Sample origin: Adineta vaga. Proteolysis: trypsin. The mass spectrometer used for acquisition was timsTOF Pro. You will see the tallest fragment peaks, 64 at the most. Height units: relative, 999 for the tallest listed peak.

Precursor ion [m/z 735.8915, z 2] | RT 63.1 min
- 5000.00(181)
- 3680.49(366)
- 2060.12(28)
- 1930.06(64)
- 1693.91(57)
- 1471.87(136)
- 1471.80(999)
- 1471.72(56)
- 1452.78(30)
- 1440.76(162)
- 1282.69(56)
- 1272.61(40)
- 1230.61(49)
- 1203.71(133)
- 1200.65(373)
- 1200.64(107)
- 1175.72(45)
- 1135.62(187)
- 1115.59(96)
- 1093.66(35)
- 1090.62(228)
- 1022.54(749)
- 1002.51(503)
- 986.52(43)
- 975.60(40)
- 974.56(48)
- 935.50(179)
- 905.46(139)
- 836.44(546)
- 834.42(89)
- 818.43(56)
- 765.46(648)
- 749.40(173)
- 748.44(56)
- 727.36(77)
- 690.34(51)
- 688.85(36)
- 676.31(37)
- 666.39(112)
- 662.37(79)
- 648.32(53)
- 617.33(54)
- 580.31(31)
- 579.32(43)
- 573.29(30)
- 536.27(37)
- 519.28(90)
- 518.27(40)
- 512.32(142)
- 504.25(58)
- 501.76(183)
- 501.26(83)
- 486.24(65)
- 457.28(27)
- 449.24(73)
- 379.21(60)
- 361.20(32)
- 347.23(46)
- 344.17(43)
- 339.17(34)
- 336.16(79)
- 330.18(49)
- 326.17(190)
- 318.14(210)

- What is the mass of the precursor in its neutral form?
  By the relation M = (m/z − 1.00728) × 2, M is 1469.768 Da.

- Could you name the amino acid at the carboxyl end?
  Lysine [K].

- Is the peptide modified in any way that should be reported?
  Nope.

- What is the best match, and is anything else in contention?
  STFISVSSSDLLSK 99%

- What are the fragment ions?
  y3 (347.23), y6 (662.37), y7 (749.40), y8 (836.44), y9 (935.50), y10 (1022.54), y11 (1135.62), y12 (1282.69), b3 (336.16), b4 (449.24), b5 (536.27), y8-H2O (818.43), b3-H2O (318.14), b5-H2O (518.27), b6-H2O (617.33)

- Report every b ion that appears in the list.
  b3, b4 and b5.

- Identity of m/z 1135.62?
  That's y11 at m/z 1135.62, in other words the last 11 residues (ISVSSSDLLSK), charge 1+.

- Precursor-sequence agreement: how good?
  The calculated value is m/z 735.8879, and the resulting error is +4.8 ppm.

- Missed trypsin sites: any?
  None present.